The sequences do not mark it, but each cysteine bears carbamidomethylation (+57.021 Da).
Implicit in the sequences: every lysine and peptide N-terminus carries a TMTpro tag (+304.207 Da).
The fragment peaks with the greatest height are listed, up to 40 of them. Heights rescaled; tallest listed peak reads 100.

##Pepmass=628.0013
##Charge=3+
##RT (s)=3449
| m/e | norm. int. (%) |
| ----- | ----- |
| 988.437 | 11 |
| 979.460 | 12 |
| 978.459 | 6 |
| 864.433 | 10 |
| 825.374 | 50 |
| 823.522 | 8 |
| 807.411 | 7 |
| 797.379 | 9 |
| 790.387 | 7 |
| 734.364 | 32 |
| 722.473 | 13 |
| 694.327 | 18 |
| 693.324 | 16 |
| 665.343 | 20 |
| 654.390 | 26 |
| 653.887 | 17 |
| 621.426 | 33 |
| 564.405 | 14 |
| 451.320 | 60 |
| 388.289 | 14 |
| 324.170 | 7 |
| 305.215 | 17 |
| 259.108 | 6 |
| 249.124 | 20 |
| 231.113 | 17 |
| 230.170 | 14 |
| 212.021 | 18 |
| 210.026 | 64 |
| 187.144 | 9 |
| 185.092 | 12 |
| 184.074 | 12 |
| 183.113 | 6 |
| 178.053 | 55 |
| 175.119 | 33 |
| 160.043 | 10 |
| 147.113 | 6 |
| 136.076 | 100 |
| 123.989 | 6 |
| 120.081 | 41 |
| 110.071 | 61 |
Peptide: TDSGCYATTGLK (very strong, 99%)
Modified residues: only the fixed ones
Molecular formula: C68[13C]14H134N16[15N]4O27S
Calculated mass: 1880.9799 Da
Bonds covered: 8 of 11
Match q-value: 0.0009
Order not shown by the fragments: T1-G4
Fragment annotation:
  451.320 y1
  564.405 y2
  621.426 y3
  722.473 y4
  823.522 y5
  665.343 b4
  825.374 b5
  988.437 b6
  797.379 a5
  136.076 immonium Y
  305.215 tag ion

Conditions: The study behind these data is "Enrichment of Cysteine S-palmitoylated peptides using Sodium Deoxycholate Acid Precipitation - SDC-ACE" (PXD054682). The study covers Acyrthosiphon pisum and Mus musculus. Sample conditions: material: tissue membrane protein fraction (pooled TMT mix of six tissues); tmt channels: kidney, heart, brain, liver, brown adipose tissue, white adipose tissue (2 replicates each), tissue mixture; extract: SDC-ACE enriched de-palmitoylated peptides; method: TMTpro labelling, high pH RP fractionation, Orbitrap Exploris 480, HCD; fraction: high pH fraction 04. The proteins had been digested by trypsin. Fragmented by HCD.